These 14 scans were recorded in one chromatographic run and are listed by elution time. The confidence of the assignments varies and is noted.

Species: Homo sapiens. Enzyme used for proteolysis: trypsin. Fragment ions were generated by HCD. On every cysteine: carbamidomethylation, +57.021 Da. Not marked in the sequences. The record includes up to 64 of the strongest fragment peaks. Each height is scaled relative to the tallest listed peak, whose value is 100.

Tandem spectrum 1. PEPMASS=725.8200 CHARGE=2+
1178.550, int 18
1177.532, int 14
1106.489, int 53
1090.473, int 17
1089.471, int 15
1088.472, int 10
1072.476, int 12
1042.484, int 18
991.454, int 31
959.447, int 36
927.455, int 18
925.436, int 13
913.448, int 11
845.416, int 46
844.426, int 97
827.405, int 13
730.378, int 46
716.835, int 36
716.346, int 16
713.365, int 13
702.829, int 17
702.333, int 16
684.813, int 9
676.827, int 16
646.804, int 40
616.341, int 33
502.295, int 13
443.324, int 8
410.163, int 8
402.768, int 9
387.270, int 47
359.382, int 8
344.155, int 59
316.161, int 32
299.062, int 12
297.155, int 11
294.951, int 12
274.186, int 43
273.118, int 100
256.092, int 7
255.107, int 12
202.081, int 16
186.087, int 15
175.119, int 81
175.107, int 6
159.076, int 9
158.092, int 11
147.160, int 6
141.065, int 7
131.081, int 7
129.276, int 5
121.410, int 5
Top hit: ASNAMMNNNDLVR isolated at M+1 (highly likely, 90%)
Bond coverage: 10 of 12
Ion assignments:
* 273.118 = b(3)
* 844.426 = y(7)
* 175.119 = y(1)
* 344.155 = b(4)
* 1106.489 = y(9)
* 387.270 = y(3)
* 730.378 = y(6)
* 274.186 = y(2)
* 616.341 = y(5)
* 316.161 = a(4)
* 1090.473 = y(9)-NH3 isotope
* 202.081 = int(SN)
* 1089.471 = y(9)-NH3
* 186.087 = int(NA)
* 1177.532 = y(10)
* 827.405 = y(7)-NH3
* 713.365 = y(6)-NH3
* 502.295 = y(4)
* 255.107 = b(3)-H2O
* 158.092 = y(1)-NH3
* 159.076 = b(2)
* 131.081 = a(2)
* 141.065 = b(2)-H2O
* 256.092 = b(3)-NH3

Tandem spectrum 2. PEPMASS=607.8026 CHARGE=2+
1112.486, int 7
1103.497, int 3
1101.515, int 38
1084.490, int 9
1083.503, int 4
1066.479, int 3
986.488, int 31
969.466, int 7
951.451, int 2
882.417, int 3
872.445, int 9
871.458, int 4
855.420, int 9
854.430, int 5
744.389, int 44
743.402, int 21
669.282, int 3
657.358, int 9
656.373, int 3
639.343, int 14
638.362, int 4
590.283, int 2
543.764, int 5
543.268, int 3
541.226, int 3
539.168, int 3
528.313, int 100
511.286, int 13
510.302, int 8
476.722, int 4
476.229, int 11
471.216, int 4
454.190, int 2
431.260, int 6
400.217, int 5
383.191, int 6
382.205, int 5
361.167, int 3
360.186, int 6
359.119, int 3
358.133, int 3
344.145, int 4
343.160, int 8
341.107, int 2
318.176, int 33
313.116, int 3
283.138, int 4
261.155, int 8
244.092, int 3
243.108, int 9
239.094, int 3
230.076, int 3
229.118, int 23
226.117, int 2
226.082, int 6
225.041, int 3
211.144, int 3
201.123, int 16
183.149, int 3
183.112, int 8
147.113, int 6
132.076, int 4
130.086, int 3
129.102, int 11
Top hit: IDNQSQ(deam)PLGNK (more likely than not, 75%); else IDNQ(deam)SQPLGNK (less likely, 20%)
Ion assignments for the leading candidate:
* 528.313 = y(5)
* 744.389 = y(7)
* 1101.515 = y(10)
* 318.176 = y(3)
* 986.488 = y(9)
* 229.118 = b(2)
* 201.123 = a(2)
* 511.286 = y(5)-NH3
* 129.102 = y(1)-H2O
* 1084.490 = y(10)-NH3
* 657.358 = y(6)
* 855.420 = y(8)-NH3
* 243.108 = int(NQ)
* 872.445 = y(8)
* 343.160 = b(3)
* 261.155 = y(2)
* 969.466 = y(9)-NH3
* 431.260 = y(4)
* 147.113 = y(1)
* 854.430 = y(8)-H2O
* 382.205 = int(PLGN)
* 1083.503 = y(10)-H2O
* 471.216 = b(4)
* 230.076 = int(DN)
* 669.282 = b(6)-H2O
* 541.226 = b(5)-NH3
* 358.133 = int(DNQ)
* 211.144 = int(PL)
* 183.149 = int(PL-CO)
* 130.086 = y(1)-NH3
* 454.190 = b(4)-NH3

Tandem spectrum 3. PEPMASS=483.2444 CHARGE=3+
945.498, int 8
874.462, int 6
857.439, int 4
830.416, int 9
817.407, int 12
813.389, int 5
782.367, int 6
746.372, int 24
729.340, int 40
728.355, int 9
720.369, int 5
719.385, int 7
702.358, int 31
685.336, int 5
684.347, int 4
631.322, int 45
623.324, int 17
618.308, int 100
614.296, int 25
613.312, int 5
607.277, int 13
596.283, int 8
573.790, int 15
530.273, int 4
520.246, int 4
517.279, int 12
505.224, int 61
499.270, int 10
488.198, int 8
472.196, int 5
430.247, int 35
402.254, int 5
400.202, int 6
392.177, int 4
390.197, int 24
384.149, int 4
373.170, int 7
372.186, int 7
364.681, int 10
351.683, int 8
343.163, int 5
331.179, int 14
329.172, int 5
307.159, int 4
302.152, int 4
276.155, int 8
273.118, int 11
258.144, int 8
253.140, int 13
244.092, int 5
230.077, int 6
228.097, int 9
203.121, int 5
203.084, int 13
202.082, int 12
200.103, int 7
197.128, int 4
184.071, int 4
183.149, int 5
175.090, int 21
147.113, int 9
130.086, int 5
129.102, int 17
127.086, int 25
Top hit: KAMVSNAQLDNEK (almost certain, 99%)
Bond coverage: 10 of 12
Ion assignments:
* 618.308 = y(5)
* 505.224 = y(4)
* 631.322 = b(6)
* 729.340 = y(6)-NH3
* 430.247 = b(4)
* 702.358 = b(7)
* 614.296 = b(6)-NH3
* 390.197 = y(3)
* 746.372 = y(6)
* 175.090 = int(AM-CO)
* 129.102 = y(1)-H2O
* 331.179 = b(3)
* 203.084 = int(AM)
* 817.407 = y(7)
* 202.082 = int(SN)
* 517.279 = b(5)
* 273.118 = int(SNA)
* 499.270 = b(5)-H2O
* 364.681 = y(6)-H2O 2+
* 147.113 = y(1)
* 728.355 = y(6)-H2O
* 830.416 = b(8)
* 258.144 = y(2)-H2O
* 488.198 = y(4)-NH3
* 351.683 = b(7) 2+
* 276.155 = y(2)
* 373.170 = y(3)-NH3
* 372.186 = y(3)-H2O
* 200.103 = int(AQ)
* 230.077 = int(DN)
* 400.202 = y(7)-H2O 2+
* 613.312 = b(6)-H2O
* 813.389 = b(8)-NH3
* 685.336 = b(7)-NH3
* 343.163 = int(LDN)
* 244.092 = int(NE)
* 130.086 = y(1)-NH3
* 402.254 = a(4)
* 307.159 = b(6)-H2O 2+
* 684.347 = b(7)-H2O
* 302.152 = int(AMV)
* 184.071 = int(SN-H2O)

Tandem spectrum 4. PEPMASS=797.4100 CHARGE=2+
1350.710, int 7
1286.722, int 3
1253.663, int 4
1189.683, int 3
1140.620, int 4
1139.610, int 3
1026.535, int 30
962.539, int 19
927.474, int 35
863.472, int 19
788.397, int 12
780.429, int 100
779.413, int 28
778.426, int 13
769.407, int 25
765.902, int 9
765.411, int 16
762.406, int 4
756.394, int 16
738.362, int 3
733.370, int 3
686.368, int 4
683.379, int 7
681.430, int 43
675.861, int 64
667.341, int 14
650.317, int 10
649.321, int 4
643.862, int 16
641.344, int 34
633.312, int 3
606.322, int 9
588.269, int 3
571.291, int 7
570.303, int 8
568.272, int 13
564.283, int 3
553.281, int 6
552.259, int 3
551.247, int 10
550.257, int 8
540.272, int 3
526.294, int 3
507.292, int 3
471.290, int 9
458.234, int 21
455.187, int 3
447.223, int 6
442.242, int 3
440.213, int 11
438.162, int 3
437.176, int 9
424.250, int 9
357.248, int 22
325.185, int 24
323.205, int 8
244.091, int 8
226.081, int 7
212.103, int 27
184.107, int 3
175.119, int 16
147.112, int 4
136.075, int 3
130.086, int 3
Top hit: ENPNLVM(ox)PPKPADR (highly likely, 90%)
Bond coverage: 9 of 13
Ion assignments:
* 780.429 = y(7)
* 675.861 = y(12) 2+
* 927.474 = y(8)
* 1026.535 = y(9)
* 212.103 = int(NP)
* 325.185 = int(PNL)
* 458.234 = y(4)
* 962.539 = y(9)-CH4SO
* 863.472 = y(8)-CH4SO
* 643.862 = y(12)-CH4SO 2+
* 175.119 = y(1)
* 667.341 = b(6)
* 568.272 = b(5)
* 788.397 = precursor-H2O 2+
* 551.247 = b(5)-NH3
* 650.317 = b(6)-NH3
* 606.322 = int(PPKPAD)
* 437.176 = b(4)-H2O
* 244.091 = b(2)
* 550.257 = b(5)-H2O
* 323.205 = int(PPK)
* 226.081 = b(2)-H2O
* 1350.710 = y(12)
* 571.291 = int(PNLVM(ox))
* 683.379 = y(6)
* 1140.620 = y(10) isotope
* 1253.663 = y(11)
* 649.321 = b(6)-H2O
* 1139.610 = y(10)
* 1286.722 = y(12)-CH4SO
* 184.107 = int(NP-CO)
* 455.187 = b(4)
* 540.272 = a(5)
* 438.162 = b(4)-NH3

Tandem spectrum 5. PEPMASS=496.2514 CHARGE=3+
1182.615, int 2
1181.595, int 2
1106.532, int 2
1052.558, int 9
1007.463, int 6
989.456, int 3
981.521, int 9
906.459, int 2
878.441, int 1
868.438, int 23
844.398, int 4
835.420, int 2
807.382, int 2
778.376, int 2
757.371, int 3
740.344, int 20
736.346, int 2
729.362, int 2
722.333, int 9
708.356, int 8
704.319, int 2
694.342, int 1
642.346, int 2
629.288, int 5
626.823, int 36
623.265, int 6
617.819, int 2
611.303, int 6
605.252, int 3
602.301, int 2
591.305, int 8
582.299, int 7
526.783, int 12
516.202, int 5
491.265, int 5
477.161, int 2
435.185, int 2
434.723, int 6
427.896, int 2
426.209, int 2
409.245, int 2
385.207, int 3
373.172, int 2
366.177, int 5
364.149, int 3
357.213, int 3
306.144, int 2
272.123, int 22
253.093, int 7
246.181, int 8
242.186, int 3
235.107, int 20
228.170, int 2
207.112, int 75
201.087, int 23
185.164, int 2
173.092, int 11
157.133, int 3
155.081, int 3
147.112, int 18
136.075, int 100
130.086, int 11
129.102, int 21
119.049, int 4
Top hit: AYAEALKEN(deam)SYVK (almost certain, 99%)
Bond coverage: 11 of 12
Ion assignments:
* 136.075 = imm(Y)
* 207.112 = a(2)
* 626.823 = y(11) 2+
* 868.438 = y(7)
* 201.087 = int(AE)
* 272.123 = int(AEA)
* 129.102 = y(1)-H2O
* 235.107 = b(2)
* 740.344 = y(6)
* 147.112 = y(1)
* 526.783 = y(9) 2+
* 130.086 = y(1)-NH3
* 173.092 = int(AE-CO)
* 981.521 = y(8)
* 722.333 = y(6)-H2O
* 1052.558 = y(9)
* 708.356 = y(12) 2+
* 246.181 = y(2)
* 591.305 = y(10) 2+
* 582.299 = y(10)-H2O 2+
* 611.303 = y(5)
* 434.723 = y(7) 2+
* 491.265 = y(8) 2+
* 385.207 = int(AEAL)
* 364.149 = int(YAE)
* 242.186 = int(LK)
* 1181.595 = y(10)
* 409.245 = y(3)
* 306.144 = b(3)
* 435.185 = b(4)
* 426.209 = y(7)-NH3 2+
* 617.819 = y(11)-H2O 2+
* 373.172 = int(KEN(deam))
* 228.170 = y(2)-H2O

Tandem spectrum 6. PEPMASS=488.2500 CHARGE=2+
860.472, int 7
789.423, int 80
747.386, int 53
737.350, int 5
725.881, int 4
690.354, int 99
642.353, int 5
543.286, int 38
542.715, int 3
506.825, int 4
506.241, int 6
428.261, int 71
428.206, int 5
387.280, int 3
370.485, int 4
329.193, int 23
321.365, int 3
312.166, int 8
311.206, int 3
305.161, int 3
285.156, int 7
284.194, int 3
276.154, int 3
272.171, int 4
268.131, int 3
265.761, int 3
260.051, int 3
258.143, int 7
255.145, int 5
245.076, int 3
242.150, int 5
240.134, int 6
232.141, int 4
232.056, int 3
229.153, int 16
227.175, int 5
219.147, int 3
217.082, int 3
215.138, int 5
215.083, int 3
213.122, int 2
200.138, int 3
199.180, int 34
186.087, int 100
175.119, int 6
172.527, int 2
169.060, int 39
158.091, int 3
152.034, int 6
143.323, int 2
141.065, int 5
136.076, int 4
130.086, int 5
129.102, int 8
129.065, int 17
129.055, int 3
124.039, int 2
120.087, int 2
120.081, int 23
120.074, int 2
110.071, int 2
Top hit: GQVFDVGPR isolated at M+1 (highly likely, 90%)
Bond coverage: 7 of 8
Ion assignments:
* 186.087 = b(2)
* 690.354 = y(6)
* 789.423 = y(7)
* 428.261 = y(4)
* 169.060 = b(2)-NH3
* 543.286 = y(5)
* 329.193 = y(3)
* 120.081 = imm(F)
* 312.166 = y(3)-NH3
* 285.156 = b(3)
* 175.119 = y(1)
* 255.145 = y(2)-NH3
* 272.171 = y(2)
* 158.091 = a(2)
* 268.131 = b(3)-NH3

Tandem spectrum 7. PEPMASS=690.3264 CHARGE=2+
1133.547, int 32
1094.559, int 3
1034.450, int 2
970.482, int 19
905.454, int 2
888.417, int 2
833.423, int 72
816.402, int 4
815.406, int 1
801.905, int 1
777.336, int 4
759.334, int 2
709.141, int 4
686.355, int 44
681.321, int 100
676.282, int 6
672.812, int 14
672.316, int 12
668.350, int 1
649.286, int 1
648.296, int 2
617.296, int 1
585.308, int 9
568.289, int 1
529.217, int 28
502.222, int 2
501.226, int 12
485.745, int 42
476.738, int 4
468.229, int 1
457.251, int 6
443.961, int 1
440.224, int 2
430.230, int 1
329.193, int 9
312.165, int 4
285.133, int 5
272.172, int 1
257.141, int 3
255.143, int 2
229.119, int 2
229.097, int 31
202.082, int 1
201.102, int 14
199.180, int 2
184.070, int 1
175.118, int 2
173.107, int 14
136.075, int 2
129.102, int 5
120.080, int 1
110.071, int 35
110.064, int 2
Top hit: (ac)-FGYHFTQQGPR (almost certain, 99%)
Bond coverage: 9 of 10
Ion assignments:
* 681.321 = precursor-H2O 2+
* 833.423 = y(7)
* 686.355 = y(6)
* 485.745 = y(8) 2+
* 110.071 = imm(H)
* 1133.547 = y(9)
* 229.097 = b(2)-H2O
* 529.217 = b(4)-H2O
* 970.482 = y(8)
* 329.193 = y(3)
* 585.308 = y(5)
* 457.251 = y(4)
* 676.282 = b(5)-H2O
* 285.133 = int(HF)
* 476.738 = y(8)-H2O 2+
* 312.165 = y(3)-NH3
* 777.336 = b(6)-H2O
* 816.402 = y(7)-NH3
* 257.141 = int(HF-CO)
* 136.075 = imm(Y)
* 175.118 = y(1)
* 255.143 = y(2)-NH3
* 440.224 = y(4)-NH3
* 668.350 = y(6)-H2O
* 120.080 = imm(F)
* 815.406 = y(7)-H2O
* 272.172 = y(2)

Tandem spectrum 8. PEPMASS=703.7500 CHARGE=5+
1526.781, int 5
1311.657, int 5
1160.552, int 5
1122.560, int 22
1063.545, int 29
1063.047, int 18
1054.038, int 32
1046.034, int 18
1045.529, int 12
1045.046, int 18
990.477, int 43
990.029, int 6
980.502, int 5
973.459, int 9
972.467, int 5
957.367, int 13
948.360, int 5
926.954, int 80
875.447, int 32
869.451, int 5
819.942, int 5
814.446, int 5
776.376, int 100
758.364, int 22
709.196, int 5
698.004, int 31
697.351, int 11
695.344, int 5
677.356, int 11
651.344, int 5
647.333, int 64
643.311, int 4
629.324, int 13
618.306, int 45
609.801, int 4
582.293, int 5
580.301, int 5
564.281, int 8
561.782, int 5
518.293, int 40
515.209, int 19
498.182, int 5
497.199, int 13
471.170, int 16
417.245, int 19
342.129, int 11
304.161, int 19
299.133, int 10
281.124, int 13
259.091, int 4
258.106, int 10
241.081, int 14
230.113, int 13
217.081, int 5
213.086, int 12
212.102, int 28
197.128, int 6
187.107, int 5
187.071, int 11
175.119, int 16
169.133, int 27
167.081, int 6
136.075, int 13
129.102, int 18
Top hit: EGLNSVIKPTQYKPVPDEEPNSTDVEETLER isolated at M+1 (highly likely, 85%)
Bond coverage: 10 of 30
Ion assignments:
* 776.376 = y(6)
* 647.333 = y(5)
* 990.477 = y(8)
* 518.293 = y(4)
* 875.447 = y(7)
* 1054.038 = b(19)-H2O 2+
* 1063.545 = b(19) 2+ isotope
* 212.102 = int(PN)
* 169.133 = int(PV-CO)
* 758.364 = y(6)-H2O
* 417.245 = y(3)
* 515.209 = int(PNSTD)
* 304.161 = y(2)
* 1063.047 = b(19) 2+
* 471.170 = int(PDEE)
* 175.119 = y(1)
* 241.081 = int(EE-H2O)
* 136.075 = imm(Y)
* 629.324 = y(5)-H2O
* 281.124 = int(PNS-H2O)
* 230.113 = int(TQ)
* 213.086 = int(PD)
* 342.129 = int(PDE)
* 187.071 = b(2)
* 299.133 = int(PNS)
* 197.128 = int(PV)
* 187.107 = int(SV)
* 582.293 = b(6)-H2O
* 217.081 = int(TD)
* 972.467 = y(8)-H2O
* 1160.552 = y(10)-H2O
* 259.091 = int(EE)

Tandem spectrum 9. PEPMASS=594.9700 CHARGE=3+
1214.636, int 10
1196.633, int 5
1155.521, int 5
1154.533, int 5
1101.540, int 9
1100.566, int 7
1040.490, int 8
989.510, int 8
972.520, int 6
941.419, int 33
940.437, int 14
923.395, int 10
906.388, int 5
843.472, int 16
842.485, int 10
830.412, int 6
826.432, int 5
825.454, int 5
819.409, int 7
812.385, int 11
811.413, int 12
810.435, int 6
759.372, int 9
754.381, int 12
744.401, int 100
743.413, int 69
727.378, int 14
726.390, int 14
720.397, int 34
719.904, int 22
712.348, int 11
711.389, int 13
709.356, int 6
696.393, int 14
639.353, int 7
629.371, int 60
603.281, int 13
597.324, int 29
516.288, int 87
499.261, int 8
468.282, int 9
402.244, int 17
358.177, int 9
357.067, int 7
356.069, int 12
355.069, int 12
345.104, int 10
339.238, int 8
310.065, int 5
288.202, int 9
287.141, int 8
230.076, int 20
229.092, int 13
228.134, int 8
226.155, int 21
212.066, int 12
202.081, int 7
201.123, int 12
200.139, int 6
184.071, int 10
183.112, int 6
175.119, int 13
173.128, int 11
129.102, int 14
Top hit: N(deam)NDPKLEEVNLNNIR (more likely than not, 65%); else NN(deam)DPKLEEVNLNNIR (less likely, 30%)
Ion assignments for the leading candidate:
* 516.288 = y(4)
* 743.413 = y(6)
* 629.371 = y(5)
* 941.419 = b(8)
* 597.324 = int(PKLEE)
* 719.904 = y(12) 2+
* 226.155 = int(PK)
* 230.076 = b(2)
* 402.244 = y(3)
* 696.393 = int(PKLEEV)
* 726.390 = y(6)-NH3
* 175.119 = y(1)
* 711.389 = y(12)-NH3 2+
* 229.092 = int(NN)
* 212.066 = b(2)-H2O
* 842.485 = y(7)
* 345.104 = b(3)
* 288.202 = y(2)
* 468.282 = int(PKLE)
* 228.134 = int(NL)
* 1040.490 = b(9)
* 499.261 = y(4)-NH3
* 339.238 = int(PKL)
* 202.081 = a(2)
* 1100.566 = y(9)
* 200.139 = int(NL-CO)
* 1196.633 = y(10)-NH3
* 825.454 = y(7)-NH3
* 1154.533 = b(10)

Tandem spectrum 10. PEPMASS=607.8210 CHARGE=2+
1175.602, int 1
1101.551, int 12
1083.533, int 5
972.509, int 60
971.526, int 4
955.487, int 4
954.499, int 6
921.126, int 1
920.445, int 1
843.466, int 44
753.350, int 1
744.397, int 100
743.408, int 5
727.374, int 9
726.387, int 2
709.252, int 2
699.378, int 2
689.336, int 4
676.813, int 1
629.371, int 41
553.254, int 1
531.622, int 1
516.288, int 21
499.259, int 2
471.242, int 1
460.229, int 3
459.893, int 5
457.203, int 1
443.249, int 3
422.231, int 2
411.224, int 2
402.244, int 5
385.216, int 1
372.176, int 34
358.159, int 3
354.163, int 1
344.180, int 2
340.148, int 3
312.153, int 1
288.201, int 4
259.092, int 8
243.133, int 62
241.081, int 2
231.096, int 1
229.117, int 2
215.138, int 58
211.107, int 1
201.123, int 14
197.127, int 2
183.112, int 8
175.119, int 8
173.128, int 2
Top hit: LEEVN(deam)LNNIR (almost certain, 99%)
Bond coverage: 9 of 9
Ion assignments:
* 744.397 = y(6)
* 243.133 = b(2)
* 972.509 = y(8)
* 215.138 = a(2)
* 843.466 = y(7)
* 629.371 = y(5)
* 372.176 = b(3)
* 516.288 = y(4)
* 201.123 = int(EV-CO)
* 1101.551 = y(9)
* 727.374 = y(6)-NH3
* 259.092 = int(EE)
* 175.119 = y(1)
* 954.499 = y(8)-H2O
* 402.244 = y(3)
* 1083.533 = y(9)-H2O
* 288.201 = y(2)
* 955.487 = y(8)-NH3
* 443.249 = a(4)
* 358.159 = int(EEV)
* 340.148 = int(EEV-H2O)
* 499.259 = y(4)-NH3
* 344.180 = a(3)
* 229.117 = int(EV)
* 241.081 = int(EE-H2O)
* 354.163 = b(3)-H2O
* 231.096 = int(EE-CO)
* 471.242 = b(4)
* 385.216 = y(3)-NH3
* 211.107 = int(EV-H2O)
* 457.203 = int(N(deam)LNN)

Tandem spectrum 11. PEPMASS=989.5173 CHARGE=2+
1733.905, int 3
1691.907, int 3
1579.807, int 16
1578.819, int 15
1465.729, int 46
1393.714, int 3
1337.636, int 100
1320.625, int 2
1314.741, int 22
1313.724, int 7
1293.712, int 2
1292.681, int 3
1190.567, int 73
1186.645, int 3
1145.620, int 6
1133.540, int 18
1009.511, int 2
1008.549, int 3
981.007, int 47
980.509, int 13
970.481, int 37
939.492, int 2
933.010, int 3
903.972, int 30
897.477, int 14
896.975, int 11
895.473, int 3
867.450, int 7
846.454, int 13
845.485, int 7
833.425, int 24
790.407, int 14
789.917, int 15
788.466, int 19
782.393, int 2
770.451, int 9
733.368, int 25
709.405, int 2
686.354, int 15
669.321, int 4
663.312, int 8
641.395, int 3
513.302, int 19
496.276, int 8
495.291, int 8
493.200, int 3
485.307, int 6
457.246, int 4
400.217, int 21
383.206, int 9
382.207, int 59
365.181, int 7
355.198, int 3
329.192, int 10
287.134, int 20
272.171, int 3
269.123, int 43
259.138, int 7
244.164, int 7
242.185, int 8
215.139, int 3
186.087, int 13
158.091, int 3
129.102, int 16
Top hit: NATLLKFGYHFTQQGPR (almost certain, 99%)
Bond coverage: 14 of 16
Ion assignments:
* 1337.636 = y(11)
* 1190.567 = y(10)
* 382.207 = b(4)-H2O
* 981.007 = precursor-NH3 2+
* 1465.729 = y(12)
* 269.123 = b(3)-H2O
* 970.481 = y(8)
* 733.368 = y(12) 2+
* 833.425 = y(7)
* 400.217 = b(4)
* 287.134 = b(3)
* 513.302 = b(5)
* 788.466 = b(7)
* 1133.540 = y(9)
* 686.354 = y(6)
* 1578.819 = y(13)
* 789.917 = y(13) 2+
* 897.477 = y(15) 2+ isotope
* 186.087 = b(2)
* 846.454 = y(14) 2+
* 980.509 = precursor-H2O 2+
* 896.975 = y(15) 2+
* 329.192 = y(3)
* 770.451 = b(7)-H2O
* 242.185 = int(LK)
* 496.276 = b(5)-NH3
* 495.291 = b(5)-H2O
* 845.485 = b(8)
* 259.138 = a(3)
* 485.307 = a(5)
* 669.321 = y(11) 2+
* 457.246 = y(4)
* 215.139 = int(TL)
* 272.171 = y(2)
* 1292.681 = b(11)
* 1393.714 = b(12)
* 1008.549 = b(9)
* 1691.907 = y(14)
* 641.395 = b(6)
* 158.091 = a(2)

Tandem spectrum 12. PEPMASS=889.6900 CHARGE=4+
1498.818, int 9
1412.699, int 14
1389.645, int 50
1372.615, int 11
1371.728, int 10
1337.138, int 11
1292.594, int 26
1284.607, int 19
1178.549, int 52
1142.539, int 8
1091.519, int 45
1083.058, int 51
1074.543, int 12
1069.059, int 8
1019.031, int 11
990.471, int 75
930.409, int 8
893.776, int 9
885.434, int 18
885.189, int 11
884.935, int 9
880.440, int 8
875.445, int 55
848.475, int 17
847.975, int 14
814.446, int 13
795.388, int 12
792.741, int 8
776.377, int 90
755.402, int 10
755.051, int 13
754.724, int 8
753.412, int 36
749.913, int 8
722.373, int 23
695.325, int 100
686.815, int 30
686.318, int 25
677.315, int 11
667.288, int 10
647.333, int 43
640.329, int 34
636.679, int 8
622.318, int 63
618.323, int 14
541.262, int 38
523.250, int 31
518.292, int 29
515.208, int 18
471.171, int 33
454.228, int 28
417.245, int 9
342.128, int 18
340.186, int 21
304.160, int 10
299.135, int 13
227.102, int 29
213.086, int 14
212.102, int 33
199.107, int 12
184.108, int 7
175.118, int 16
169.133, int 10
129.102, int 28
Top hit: (ac)-EGLNSVIKPTQYKPVPDEEPNSTDVEETLER (almost certain, 99%)
Bond coverage: 14 of 30
Ion assignments:
* 695.325 = y(12) 2+
* 776.377 = y(6)
* 990.471 = y(8)
* 875.445 = y(7)
* 1178.549 = y(10)
* 1389.645 = y(12)
* 1091.519 = y(9)
* 647.333 = y(5)
* 471.171 = int(PDEE)
* 212.102 = int(PN)
* 686.815 = y(12)-NH3 2+
* 518.292 = y(4)
* 227.102 = int(EP)
* 1292.594 = y(11)
* 686.318 = y(12)-H2O 2+
* 342.128 = int(PDE)
* 885.434 = precursor-NH3 4+
* 515.208 = int(PNSTD)
* 175.118 = y(1)
* 618.323 = int(PTQYK)
* 213.086 = int(PD)
* 299.135 = int(PNS)
* 199.107 = int(PT)
* 1372.615 = y(12)-NH3
* 1337.138 = y(23) 2+
* 885.189 = precursor-H2O 4+
* 667.288 = int(PVPDEE)
* 304.160 = y(2)
* 417.245 = y(3)
* 930.409 = y(16) 2+
* 184.108 = int(PN-CO)

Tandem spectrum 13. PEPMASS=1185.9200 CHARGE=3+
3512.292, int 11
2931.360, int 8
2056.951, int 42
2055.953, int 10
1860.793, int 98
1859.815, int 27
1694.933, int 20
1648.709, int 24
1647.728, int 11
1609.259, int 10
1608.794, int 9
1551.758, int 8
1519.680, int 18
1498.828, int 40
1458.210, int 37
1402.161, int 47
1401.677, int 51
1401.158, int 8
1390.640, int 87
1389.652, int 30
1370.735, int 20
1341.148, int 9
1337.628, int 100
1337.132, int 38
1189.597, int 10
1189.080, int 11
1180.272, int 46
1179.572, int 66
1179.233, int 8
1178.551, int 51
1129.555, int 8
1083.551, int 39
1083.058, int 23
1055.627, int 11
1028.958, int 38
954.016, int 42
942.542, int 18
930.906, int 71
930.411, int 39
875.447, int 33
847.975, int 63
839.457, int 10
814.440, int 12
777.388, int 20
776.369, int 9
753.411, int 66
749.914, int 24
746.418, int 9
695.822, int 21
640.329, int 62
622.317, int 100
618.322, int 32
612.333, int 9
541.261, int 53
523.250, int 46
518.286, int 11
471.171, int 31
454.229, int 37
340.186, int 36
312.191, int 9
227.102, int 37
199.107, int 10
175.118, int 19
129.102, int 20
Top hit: (ac)-EGLNSVIKPTQYKPVPDEEPNSTDVEETLER (highly likely, 90%)
Bond coverage: 11 of 30
Ion assignments:
* 1337.628 = y(23) 2+ isotope
* 930.906 = y(16) 2+ isotope
* 1178.551 = y(10)
* 930.411 = y(16) 2+
* 1337.132 = y(23) 2+
* 875.447 = y(7)
* 1389.652 = y(12)
* 1859.815 = y(16)
* 175.118 = y(1)
* 518.286 = y(4)
* 1647.728 = y(14)
* 2055.953 = y(18)
* 1189.597 = b(21) 2+
* 1341.148 = b(24) 2+
* 776.369 = y(6)
* 1401.158 = y(24) 2+

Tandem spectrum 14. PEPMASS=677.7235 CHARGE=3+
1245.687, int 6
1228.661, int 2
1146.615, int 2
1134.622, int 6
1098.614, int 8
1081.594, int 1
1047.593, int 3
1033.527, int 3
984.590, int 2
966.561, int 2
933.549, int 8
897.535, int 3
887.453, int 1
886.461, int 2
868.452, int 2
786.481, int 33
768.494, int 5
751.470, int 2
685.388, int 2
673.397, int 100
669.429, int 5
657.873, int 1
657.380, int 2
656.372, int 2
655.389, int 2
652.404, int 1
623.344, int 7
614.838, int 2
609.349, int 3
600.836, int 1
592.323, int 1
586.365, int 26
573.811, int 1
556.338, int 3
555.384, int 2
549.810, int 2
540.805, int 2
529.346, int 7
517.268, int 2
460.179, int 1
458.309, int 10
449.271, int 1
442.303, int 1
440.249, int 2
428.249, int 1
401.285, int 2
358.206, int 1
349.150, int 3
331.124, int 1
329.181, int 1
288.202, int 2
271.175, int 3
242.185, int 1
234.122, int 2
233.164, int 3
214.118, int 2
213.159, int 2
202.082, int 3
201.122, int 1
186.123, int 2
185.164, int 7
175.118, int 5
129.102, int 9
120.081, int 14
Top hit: VLKTLNVESNFISGAGILR (almost certain, 99%)
Bond coverage: 16 of 18
Ion assignments:
* 673.397 = y(7)
* 786.481 = y(8)
* 586.365 = y(6)
* 120.081 = imm(F)
* 458.309 = y(4)
* 933.549 = y(9)
* 1098.614 = b(10)
* 529.346 = y(5)
* 623.344 = b(11) 2+
* 185.164 = a(2)
* 1245.687 = b(11)
* 1134.622 = y(11)
* 768.494 = b(7)
* 175.118 = y(1)
* 669.429 = b(6)
* 897.535 = b(8)
* 202.082 = int(SN)
* 271.175 = y(2)-NH3
* 1047.593 = y(10)
* 349.150 = int(SNF)
* 1228.661 = b(11)-NH3
* 555.384 = b(5)
* 213.159 = b(2)
* 288.202 = y(2)
* 656.372 = y(7)-NH3
* 540.805 = b(10)-H2O 2+
* 655.389 = y(7)-H2O
* 186.123 = int(NV-CO)
* 549.810 = b(10) 2+
* 614.838 = b(11)-NH3 2+
* 214.118 = int(NV)
* 401.285 = y(3)
* 751.470 = b(7)-NH3
* 449.271 = b(8) 2+
* 242.185 = int(LK)
* 442.303 = b(4)
* 329.181 = int(TLN)
* 201.122 = int(IS)
* 1081.594 = b(10)-NH3
* 331.124 = int(ESN)
* 652.404 = b(6)-NH3
* 428.249 = int(TLNV)